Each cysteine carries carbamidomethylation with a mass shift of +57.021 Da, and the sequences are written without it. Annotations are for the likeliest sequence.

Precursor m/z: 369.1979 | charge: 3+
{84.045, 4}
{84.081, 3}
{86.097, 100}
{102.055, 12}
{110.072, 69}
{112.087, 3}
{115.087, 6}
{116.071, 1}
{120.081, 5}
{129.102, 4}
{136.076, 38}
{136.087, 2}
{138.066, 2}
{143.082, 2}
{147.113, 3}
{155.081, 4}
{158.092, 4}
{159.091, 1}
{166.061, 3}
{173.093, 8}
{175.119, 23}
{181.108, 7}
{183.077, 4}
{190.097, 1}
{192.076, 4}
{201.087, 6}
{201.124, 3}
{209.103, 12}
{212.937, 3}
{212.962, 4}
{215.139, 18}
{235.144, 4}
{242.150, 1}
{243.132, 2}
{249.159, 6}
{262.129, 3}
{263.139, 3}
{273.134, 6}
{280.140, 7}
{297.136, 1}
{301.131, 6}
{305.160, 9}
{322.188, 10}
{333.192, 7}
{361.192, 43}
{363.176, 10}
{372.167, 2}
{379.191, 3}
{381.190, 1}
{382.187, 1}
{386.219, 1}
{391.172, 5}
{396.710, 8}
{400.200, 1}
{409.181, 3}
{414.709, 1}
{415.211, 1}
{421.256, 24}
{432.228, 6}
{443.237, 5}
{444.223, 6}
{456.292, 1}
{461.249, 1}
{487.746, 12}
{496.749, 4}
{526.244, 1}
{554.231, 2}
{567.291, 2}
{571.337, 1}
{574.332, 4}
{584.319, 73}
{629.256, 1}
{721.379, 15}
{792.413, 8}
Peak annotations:
84.045: Imm-E-H2O
86.097: Imm-L/I
102.055: Imm-E
110.072: Imm-H
112.087: Imm-R-NH3
115.087: internal AA-CO
120.081: Imm-F
136.076: Imm-Y
143.082: internal AA
158.092: y1-NH3
173.093: internal EA-CO
175.119: y1
181.108: internal AH-CO
183.077: internal EA-H2O
201.087: internal EA
209.103: internal AH
215.139: a2
235.144: internal YV-CO
243.132: b2
263.139: internal YV
273.134: internal HY-CO
280.140: internal AAH
301.131: internal HY
305.160: y2-NH3
322.188: y2
361.192: y5²⁺
372.167: internal AHY
396.710: y6²⁺
400.200: internal HYV
409.181: internal EAAH
421.256: y3
432.228: y7²⁺
487.746: y8-H2O²⁺
496.749: y8²⁺
567.291: y4-NH3
584.319: y4
721.379: y5
792.413: y6
Best candidate: LEAAHYVFR
Conf.: 99%
Also possible: none
Elemental formula: C52H76N14O13 | Precursor mass error: +0.2 ppm | Explained intensity: 84% | Bond coverage: 8 of 8 | Taxon: Dreissena polymorpha | Precursor neutral mass: 1104.572 Da | Order not fixed by the main ion series: none

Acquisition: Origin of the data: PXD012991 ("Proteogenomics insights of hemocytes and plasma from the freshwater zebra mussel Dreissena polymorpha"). The biological source of the sample is Dreissena polymorpha. Proteins were proteolysed with trypsin. Mass spectrometer: Q Exactive.